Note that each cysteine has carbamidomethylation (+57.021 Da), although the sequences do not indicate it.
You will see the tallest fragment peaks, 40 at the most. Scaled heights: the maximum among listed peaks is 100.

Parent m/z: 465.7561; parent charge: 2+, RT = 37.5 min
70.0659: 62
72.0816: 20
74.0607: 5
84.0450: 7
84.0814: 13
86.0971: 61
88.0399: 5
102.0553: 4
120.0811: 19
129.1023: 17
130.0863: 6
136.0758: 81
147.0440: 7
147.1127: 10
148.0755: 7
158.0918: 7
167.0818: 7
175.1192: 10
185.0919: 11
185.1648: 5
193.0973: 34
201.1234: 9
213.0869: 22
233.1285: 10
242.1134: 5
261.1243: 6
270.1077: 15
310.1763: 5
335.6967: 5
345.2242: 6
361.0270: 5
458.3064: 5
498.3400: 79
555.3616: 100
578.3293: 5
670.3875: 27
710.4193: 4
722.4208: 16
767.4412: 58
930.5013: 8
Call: no peptide assigned
Measured neutral mass: 929.498 Da

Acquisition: Derived from Candida albicans. Conditions of this sample: strain: T0; genotype: wild type; material: cells; medium: YPD; time: exponential phase (OD 1.0-1.5). Proteins were subjected to digestion with trypsin. Which instrument? Q Exactive.